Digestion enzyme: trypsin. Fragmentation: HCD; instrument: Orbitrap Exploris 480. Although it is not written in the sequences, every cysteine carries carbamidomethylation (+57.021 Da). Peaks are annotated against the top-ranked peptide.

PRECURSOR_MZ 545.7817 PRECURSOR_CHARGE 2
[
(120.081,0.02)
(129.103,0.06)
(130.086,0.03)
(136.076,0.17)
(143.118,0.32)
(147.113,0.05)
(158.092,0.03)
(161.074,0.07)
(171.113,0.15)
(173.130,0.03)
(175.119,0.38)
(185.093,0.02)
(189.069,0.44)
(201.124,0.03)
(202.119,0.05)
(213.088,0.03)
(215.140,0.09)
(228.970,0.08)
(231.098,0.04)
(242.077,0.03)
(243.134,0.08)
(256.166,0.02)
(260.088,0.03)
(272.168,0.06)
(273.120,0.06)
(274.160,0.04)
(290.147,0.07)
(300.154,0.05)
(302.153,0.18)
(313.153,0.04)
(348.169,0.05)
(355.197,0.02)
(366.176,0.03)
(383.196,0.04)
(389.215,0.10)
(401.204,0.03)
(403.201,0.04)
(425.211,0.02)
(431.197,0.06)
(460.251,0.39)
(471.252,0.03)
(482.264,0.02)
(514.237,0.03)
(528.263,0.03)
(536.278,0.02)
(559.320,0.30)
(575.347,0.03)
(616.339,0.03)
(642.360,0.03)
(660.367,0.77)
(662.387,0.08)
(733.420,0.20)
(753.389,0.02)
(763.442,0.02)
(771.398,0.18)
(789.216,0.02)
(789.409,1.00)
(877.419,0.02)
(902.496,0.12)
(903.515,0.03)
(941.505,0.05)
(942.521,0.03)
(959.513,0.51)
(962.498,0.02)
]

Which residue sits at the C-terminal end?
Arginine (R).

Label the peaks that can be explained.
m/z 175.119: y1 +R
m/z 290.147: y2 +D
m/z 389.215: y3 +V
m/z 460.251: y4 +A
m/z 559.320: y5 +V
m/z 660.367: y6 +T
m/z 789.409: y7 +E
m/z 902.496: y8 +I
m/z 959.513: y9 +G
m/z 189.069: b2 +MG
m/z 302.153: b3 +I
m/z 431.197: b4 +E
m/z 158.092: y1-NH3
m/z 273.120: y2-NH3
m/z 642.360: y6-H2O
m/z 771.398: y7-H2O
m/z 941.505: y9-H2O
m/z 471.252: y9-H2O++
m/z 514.237: b5-H2O
m/z 161.074: a2
m/z 274.160: a3
m/z 403.201: a4
m/z 143.118: int. GI-CO
m/z 171.113: int. GI
m/z 173.130: int. TV-CO
m/z 201.124: int. TV
m/z 213.088: int. ET-H2O
m/z 215.140: int. IE-CO
m/z 231.098: int. ET
m/z 243.134: int. IE
m/z 300.154: int. GIE
m/z 401.204: int. GIET

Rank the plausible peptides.
MGIETVAVDR (prob. 0.99)

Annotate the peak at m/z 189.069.
The ion b2 accounts for m/z 189.069: the first 2 residues (MG), charge 1+.

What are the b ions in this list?
b2, b3 and b4.

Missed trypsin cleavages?
No missed sites.